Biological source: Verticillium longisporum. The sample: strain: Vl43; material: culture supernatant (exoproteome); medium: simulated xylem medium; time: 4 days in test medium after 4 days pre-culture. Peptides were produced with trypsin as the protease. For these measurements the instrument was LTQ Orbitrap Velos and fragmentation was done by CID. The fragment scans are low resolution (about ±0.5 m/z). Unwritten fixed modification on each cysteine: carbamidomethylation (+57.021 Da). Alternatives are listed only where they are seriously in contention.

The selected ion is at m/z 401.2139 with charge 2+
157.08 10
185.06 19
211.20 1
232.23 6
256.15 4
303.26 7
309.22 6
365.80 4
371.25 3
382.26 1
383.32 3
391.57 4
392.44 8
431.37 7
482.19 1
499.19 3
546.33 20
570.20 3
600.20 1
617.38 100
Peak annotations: 232.23 is y2 +GR | 303.26 is y3 +A | 431.37 is y4 +Q | 546.33 is y5 +D | 617.38 is y6 +A | 309.22 is y6++ | 365.80 is y7++ +L | 185.06 is b2 +AL | 256.15 is b3 +A | 371.25 is b4 +D | 499.19 is b5 +Q | 570.20 is b6 +A | 157.08 is a2 or y1-H2O | 392.44 is parent-H2O++
Shortlist:
* ALADQAGR - very high, 99%
Mods: none
Formula: C32H56N12O12
Calculated monoisotopic mass: 800.4141 Da
Error: -1.0 ppm
Bond coverage: 6 of 7
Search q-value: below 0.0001